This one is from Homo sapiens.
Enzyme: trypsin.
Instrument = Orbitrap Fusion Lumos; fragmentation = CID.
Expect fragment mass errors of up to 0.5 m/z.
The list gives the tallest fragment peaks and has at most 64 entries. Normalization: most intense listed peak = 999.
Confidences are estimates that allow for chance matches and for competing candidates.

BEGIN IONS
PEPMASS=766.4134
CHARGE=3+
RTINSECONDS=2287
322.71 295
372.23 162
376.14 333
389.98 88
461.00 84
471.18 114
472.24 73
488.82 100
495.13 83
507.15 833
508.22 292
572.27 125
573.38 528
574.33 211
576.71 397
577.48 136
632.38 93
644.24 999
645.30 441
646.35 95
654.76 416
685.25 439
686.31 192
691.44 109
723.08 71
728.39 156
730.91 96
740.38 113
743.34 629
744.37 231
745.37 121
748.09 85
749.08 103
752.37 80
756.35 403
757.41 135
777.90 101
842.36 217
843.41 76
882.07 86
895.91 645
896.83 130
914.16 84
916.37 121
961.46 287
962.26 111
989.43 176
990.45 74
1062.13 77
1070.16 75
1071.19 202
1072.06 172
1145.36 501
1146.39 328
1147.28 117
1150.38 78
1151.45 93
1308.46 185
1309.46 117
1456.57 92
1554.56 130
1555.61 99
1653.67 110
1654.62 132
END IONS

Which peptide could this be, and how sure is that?
(tmt)-AGLTIAC(cam)NDYFVVHMK(tmt), 99%

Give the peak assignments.
ion	m/z
y3²⁺	322.71
y4²⁺	372.23
y1	376.14
b3	471.18
y6²⁺	495.13
y2	507.15
y2 iso1	508.22
b4	572.27
b9²⁺	573.38
y7²⁺	576.71
y3	644.24
y3 iso1	645.30
b10²⁺	654.76
b5	685.25
b5 iso1	686.31
y9²⁺	691.44
b11²⁺ or a6	728.39
y4	743.34
y4 iso1	744.37
b6	756.35
b6 iso1	757.41
b12²⁺	777.90
y5	842.36
y5 iso1	843.41
b14²⁺	895.91
y13²⁺	914.16
b7	916.37
b15²⁺ or y14-H2O²⁺	961.46
y6	989.43
y6 iso1	990.45
b9	1145.36
b9 iso1	1146.39
b10	1308.46
b10 iso1	1309.46
b12	1554.56
b12 iso1	1555.61
b13	1653.67
b13 iso1	1654.62

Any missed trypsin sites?
No.

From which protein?
Protein S100-A10 (S100A10, P60903), residues 77 to 92.

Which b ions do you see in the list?
b3, b4, b5, b6, b7, b9, b10, b12, b13 and b14.